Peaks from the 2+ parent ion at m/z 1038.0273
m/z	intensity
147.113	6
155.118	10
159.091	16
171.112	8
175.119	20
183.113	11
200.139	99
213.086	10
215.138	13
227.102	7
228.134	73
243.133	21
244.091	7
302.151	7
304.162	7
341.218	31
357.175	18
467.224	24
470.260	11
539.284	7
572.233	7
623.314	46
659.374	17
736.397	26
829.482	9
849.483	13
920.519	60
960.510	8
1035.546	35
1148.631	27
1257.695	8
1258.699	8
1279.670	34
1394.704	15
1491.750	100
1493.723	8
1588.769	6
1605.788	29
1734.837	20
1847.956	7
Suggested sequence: NILENPDMLDALIGVYER
Confidence: 99%
Monoisotopic mass: 2074.0405 Da
Error: -0.2 ppm
Matched intensity: 85%
Backbone bonds with an ion: 15 of 17
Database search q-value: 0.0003
Stretches of unproven order: N1-I2, G14-V15
Peaks accounted for:
mz,ion
171.11,int(IG)
175.12,y1
200.14,a2
213.09,int(PD)
215.14,int(LE-CO)
228.13,b2
243.13,int(LE)
244.09,int(EN)
304.16,y2
341.22,b3
357.18,int(LEN)
467.22,y3
470.26,b4
623.31,y5
736.40,y6
849.48,y7
920.52,y8
1035.55,y9
1148.63,y10
1279.67,y11
1394.70,y12
1491.75,y13
1588.77,y14-NH3
1605.79,y14
1734.84,y15

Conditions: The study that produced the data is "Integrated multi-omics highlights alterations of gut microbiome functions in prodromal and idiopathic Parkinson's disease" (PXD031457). Experimental condition: organism: human gut metagenome; material: feces. Proteins were cut into peptides with trypsin. Instrument used: Q Exactive HF.